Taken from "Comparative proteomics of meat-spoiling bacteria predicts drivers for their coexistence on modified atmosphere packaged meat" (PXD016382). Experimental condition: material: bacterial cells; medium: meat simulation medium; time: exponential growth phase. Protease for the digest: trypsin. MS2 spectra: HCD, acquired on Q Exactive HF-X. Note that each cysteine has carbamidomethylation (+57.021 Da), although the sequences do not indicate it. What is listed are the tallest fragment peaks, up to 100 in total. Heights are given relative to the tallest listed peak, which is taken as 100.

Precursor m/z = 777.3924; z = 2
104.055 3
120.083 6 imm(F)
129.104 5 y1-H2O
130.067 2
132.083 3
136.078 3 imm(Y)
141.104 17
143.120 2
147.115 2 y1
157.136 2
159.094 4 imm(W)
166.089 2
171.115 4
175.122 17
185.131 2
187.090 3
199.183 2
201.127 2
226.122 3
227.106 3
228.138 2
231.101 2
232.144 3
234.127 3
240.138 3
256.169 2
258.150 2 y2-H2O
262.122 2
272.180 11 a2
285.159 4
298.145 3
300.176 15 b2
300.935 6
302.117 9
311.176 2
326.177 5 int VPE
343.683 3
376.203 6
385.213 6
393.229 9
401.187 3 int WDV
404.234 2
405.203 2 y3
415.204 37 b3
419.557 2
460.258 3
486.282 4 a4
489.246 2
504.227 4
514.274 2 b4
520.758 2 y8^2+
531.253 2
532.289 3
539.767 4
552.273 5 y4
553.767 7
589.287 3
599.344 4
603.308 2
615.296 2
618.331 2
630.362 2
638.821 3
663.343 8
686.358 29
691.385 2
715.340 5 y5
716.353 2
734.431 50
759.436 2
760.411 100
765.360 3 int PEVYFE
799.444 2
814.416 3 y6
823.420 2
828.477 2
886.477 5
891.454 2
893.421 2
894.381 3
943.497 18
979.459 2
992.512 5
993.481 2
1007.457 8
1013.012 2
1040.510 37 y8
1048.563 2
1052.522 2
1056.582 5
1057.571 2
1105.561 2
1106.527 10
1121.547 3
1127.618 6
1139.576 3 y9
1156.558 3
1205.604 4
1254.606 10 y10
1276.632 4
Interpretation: IWDVPEVYFEEK [very strong]
Modified residues: none
Calculated mass: 1552.7450 Da
Precursor mass error: +16.3 ppm
Matched intensity: 27%
Bond coverage: 8 of 11
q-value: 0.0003
Precursor neutral mass: 1552.770 Da
Probably mixed in: INSHYFMNVVAIGSIPEAVDR (3+), giving y1 175.122, b2 228.138, y4 460.258, b5 615.296, y6 686.358, y7 799.444, y8 886.477, y9 943.497, b8 1007.457, y10 1056.582, b9 1106.527, y11 1127.618, b11 1276.632